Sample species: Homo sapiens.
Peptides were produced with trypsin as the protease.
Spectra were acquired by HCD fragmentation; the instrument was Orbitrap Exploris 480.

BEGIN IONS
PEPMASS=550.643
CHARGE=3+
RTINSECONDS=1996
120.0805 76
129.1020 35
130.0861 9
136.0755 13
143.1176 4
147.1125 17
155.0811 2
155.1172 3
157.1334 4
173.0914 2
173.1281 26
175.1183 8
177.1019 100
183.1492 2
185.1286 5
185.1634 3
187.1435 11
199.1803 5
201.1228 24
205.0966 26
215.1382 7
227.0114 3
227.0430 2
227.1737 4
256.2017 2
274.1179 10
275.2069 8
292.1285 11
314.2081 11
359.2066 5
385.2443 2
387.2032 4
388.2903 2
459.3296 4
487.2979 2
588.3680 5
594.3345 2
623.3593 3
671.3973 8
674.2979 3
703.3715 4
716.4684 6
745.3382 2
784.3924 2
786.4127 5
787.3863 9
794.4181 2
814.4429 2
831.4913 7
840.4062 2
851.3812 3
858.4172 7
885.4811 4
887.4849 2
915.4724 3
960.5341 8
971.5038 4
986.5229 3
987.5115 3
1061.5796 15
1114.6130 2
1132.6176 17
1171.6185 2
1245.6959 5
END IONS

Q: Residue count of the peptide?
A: It has 15 residues.

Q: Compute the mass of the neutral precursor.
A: 1648.907 Da, from (m/z − 1.00728) × 3.

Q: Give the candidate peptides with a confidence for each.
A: GFSLLATEDKEALKK
P(correct): 0.99
Other contenders: nothing close

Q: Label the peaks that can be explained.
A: 120.0805 (immonium F), 129.1020 (y1-H2O), 130.0861 (y1-NH3), 147.1125 (y1), 155.0811 (internal-AT-H2O), 157.1334 (internal-LA-CO), 173.0914 (internal-AT), 173.1281 (internal-SL-CO), 177.1019 (a2), 185.1286 (internal-LA), 199.1803 (internal-LL-CO), 201.1228 (internal-SL), 205.0966 (b2), 227.1737 (internal-LL), 274.1179 (b3-H2O), 275.2069 (y2), 292.1285 (b3), 314.2081 (internal-SLL), 385.2443 (internal-SLLA), 387.2032 (b4-H2O), 388.2903 (y3), 459.3296 (y4), 588.3680 (y5), 623.3593 (y11++), 716.4684 (y6), 831.4913 (y7), 960.5341 (y8), 1061.5796 (y9), 1114.6130 (y10-H2O), 1132.6176 (y10), 1245.6959 (y11)

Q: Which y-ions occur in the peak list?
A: y1, y2, y3, y4, y5, y6, y7, y8, y9, y10 and y11.

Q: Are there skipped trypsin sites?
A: The peptide has 2, after K10 and K14.

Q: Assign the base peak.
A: m/z 177.1019, ion a2, the first 2 residues (GF), charge 1+, minus CO.

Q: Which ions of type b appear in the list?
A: b2 and b3.